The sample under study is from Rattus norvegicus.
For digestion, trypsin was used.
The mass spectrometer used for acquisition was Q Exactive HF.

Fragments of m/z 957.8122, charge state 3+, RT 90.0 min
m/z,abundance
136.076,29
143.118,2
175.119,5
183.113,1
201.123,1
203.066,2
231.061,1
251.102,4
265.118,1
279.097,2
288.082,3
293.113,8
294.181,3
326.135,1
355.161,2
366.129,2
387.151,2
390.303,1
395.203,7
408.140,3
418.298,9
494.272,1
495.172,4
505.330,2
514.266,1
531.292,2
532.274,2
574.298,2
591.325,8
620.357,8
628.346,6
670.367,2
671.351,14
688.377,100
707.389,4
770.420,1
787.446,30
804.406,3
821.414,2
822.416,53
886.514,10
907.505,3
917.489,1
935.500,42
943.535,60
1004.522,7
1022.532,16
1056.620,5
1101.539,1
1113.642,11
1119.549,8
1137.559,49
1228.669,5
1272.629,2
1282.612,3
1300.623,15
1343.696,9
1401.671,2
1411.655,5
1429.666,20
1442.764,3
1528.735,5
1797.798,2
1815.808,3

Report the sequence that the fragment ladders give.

Precursor (3+) at m/z 957.8122: neutral mass 2870.415 Da.

y series from the C-terminal end, starting value H2O + H+ (19.018):
y1 175.119: +156.101 = R
y3 395.203: +220.084 = a gap that fits G + Y (order open)
y4 494.272: +99.069 = V
y5 591.325: +97.053 = P
y6 688.377: +97.052 = P
y7 787.446: +99.069 = V
y8 886.514: +99.068 = V
y9 943.535: +57.021 = G
y10 1056.620: +113.085 = L/I
y11 1113.642: +57.022 = G
y12 1228.669: +115.027 = D
y13 1343.696: +115.027 = D
y14 1442.764: +99.068 = V
Gap between the last y ion and the whole peptide (MH+): 1428.66 = a gap, not read here

b series (read from the N-terminus; start 1.007, a proton):
b1 418.298: +417.291 = L/I with the terminal +304.21
b2 505.330: +87.032 = S
b3 620.357: +115.027 = D
b4 707.389: +87.032 = S
b5 822.416: +115.027 = D
b6 935.500: +113.084 = L/I
b7 1022.532: +87.032 = S
b8 1137.559: +115.027 = D
b9 1300.623: +163.064 = Y
b10 1429.666: +129.043 = E
b11 1528.735: +99.069 = V
b? 1815.808: +287.073 = a gap, not read here

What the steps support is (+304.21)-LSDSDLSDYEVDDGLGVVPPV[220.084 Da]R; they leave the rest open. Leu and Ile weigh the same, so both are written L.

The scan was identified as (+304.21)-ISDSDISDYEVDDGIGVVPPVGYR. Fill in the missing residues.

220.084 Da is GY, whose residues add up to 220.085.
Peptide mass: 2870.415 Da (calculated).

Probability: 0.99
Identified fragments: y1 175.119 | y3 395.203 | y4 494.272 | y5 591.325 | y6 688.377 | y7 787.446 | y8 886.514 | y9 943.535 | y10 1056.620 | y11 1113.642 | y12 1228.669 | y13 1343.696 | y14 1442.764 | b1 418.298 | b2 505.330 | b3 620.357 | b4 707.389 | b5 822.416 | b6 935.500 | b7 1022.532 | b8 1137.559 | b9 1300.623 | b10 1429.666 | b11 1528.735 | b14 1815.808 | y5-NH3 574.298 | y6-NH3 671.351 | y7-NH3 770.420 | b5-H2O 804.406 | b6-H2O 917.489 | b7-H2O 1004.522 | b8-H2O 1119.549 | b9-H2O 1282.612 | b10-H2O 1411.655 | b14-H2O 1797.798 | a1 390.303 | a6 907.505 | a9 1272.629 | a10 1401.671 | int IS-H2O 183.113 | int IS 201.123 | int SD 203.066 | int DD 231.061 | int DY-CO 251.102 | int YE-CO 265.118 | int DY 279.097 | int DDG 288.082 | int YE 293.113 | int VPP 294.181 | int SDY 366.129 | int VDDG 387.151 | int DYE 408.140 | int SDYE 495.172 | int PPVGY 514.266 | Y immonium 136.076